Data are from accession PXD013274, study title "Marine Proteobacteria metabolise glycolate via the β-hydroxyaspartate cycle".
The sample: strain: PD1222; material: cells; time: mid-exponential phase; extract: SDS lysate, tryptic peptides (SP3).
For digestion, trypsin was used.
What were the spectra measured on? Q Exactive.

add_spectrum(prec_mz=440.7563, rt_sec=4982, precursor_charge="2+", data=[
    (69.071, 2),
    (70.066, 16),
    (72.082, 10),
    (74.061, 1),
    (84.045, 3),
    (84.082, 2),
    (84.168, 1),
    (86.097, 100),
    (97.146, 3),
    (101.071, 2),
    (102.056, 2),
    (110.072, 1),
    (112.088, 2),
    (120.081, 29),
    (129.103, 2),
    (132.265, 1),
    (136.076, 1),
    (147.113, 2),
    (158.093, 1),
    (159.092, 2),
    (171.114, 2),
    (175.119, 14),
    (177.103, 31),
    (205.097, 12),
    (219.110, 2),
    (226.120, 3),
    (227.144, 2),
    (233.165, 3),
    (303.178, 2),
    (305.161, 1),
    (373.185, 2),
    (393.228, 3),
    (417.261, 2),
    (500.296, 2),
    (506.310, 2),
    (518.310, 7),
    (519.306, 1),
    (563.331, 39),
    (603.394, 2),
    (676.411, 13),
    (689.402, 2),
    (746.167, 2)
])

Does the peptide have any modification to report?
The answer is no.

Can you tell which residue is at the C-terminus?
Arginine, symbol R.

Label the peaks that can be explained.
86.097 → L/I immonium
112.088 → R-NH3 immonium
120.081 → F immonium
158.093 → y1-NH3+
171.114 → internal-IG
175.119 → y1+
177.103 → a2+
205.097 → b2+
305.161 → y2-NH3+
393.228 → y3+
506.310 → y4+
563.331 → y5+
676.411 → y6+

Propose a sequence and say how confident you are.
{"GFIGLAFR": 0.99}

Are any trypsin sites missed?
Zero missed sites.